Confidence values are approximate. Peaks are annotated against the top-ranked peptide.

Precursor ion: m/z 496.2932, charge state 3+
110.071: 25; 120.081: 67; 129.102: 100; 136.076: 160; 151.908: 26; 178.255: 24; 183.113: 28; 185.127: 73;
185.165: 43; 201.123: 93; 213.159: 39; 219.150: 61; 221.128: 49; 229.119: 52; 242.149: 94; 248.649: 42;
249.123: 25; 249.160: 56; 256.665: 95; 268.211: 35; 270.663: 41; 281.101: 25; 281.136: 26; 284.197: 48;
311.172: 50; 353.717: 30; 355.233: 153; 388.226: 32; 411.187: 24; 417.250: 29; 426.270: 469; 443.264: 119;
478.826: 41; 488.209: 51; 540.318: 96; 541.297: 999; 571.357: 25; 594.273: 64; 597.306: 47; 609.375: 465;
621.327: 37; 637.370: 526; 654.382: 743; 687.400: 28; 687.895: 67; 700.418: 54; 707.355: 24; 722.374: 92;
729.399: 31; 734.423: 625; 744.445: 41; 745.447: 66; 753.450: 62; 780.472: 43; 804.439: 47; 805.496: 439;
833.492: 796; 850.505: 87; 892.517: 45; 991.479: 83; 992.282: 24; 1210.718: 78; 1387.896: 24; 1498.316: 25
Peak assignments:
* 136.076 = Y immonium
* 185.127 = y(1)
* 185.165 = internal-VL-CO
* 201.123 = internal-LD-CO
* 213.159 = internal-VL
* 229.119 = internal-LD
* 242.149 = y(2)
* 249.160 = a(2)
* 270.663 = b(4)^2
* 355.233 = y(3)
* 417.250 = b(7)^2
* 426.270 = y(4)
* 443.264 = b(3)
* 540.318 = b(4)
* 541.297 = y(5)
* 609.375 = a(5)
* 637.370 = b(5)
* 654.382 = y(6)
* 687.400 = y(12)^2
* 734.423 = b(6)
* 753.450 = y(7)
* 805.496 = a(7)
* 833.492 = b(7)
* 850.505 = y(8)
* 1210.718 = y(11)
Assignment: LYR[+10.0083]PPPVLDALGR[+10.0083]
ID confidence: 0.99
Alternative assignments: none
Modifications: a heavy SILAC label on R3 and a heavy SILAC label on R13; Mass error: +0.5 ppm; Explained intensity: 78%; Cleavages seen: 12 of 12; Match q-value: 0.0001; Protein: Stalled ribosome sensor GCN1 (GCN1, Q92616); Measured neutral mass: 1485.858 Da

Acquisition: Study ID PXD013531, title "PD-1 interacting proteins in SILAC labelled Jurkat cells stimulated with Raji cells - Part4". The sample under study is from Homo sapiens. Experimental condition: strain: Jurkat T cells with heavy-labelled Raji B cells; material: PD-1-OST affinity-purified complexes from cell lysate; extract: Strep-Tactin affinity purification. Digestion of the proteins employed trypsin. Instrument: Orbitrap Fusion Lumos. Note that fragments of known charge are reported as if singly charged.